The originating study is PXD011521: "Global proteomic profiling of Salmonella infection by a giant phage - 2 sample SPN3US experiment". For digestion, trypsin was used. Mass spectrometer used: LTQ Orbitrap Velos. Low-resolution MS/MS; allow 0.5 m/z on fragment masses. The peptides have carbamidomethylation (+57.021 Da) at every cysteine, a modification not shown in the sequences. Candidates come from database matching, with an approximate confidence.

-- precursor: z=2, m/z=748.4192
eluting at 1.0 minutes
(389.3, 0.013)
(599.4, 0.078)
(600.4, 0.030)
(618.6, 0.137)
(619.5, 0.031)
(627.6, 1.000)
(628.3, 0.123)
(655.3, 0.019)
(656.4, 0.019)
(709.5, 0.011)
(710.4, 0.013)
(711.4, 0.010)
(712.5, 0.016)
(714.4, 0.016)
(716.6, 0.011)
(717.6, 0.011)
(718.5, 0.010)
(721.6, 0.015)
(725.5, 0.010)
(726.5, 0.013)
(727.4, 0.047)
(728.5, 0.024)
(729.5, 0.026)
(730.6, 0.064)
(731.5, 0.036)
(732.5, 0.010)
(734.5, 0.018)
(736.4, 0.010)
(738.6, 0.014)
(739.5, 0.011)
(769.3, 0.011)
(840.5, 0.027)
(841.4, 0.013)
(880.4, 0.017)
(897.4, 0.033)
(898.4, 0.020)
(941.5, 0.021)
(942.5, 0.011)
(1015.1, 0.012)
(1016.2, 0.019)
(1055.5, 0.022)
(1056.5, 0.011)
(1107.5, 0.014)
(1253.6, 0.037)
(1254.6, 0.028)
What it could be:
  LEPTNTLQPILEK [99%]
Modifications: none
Chemical formula: C67H114N16O22
Calculated mass: 1494.8294 Da
Mass error: -3.7 ppm
Intensity explained: 72%
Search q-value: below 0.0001
Observed mass: 1494.824 Da
Annotated peaks:
- y11^2+, 627.6
- y11-H2O^2+, 618.6
- y5, 599.4
- y6, 727.4
- y11, 1253.6
- b8, 897.4
- y5 isotope, 600.4
- y11 isotope, 1254.6
- y7, 840.5
- y6 isotope, 728.5
- y9, 1055.5
- y8, 941.5
- b8 isotope, 898.4
- y7 isotope, 841.4
- y8 isotope, 942.5
- y9 isotope, 1056.5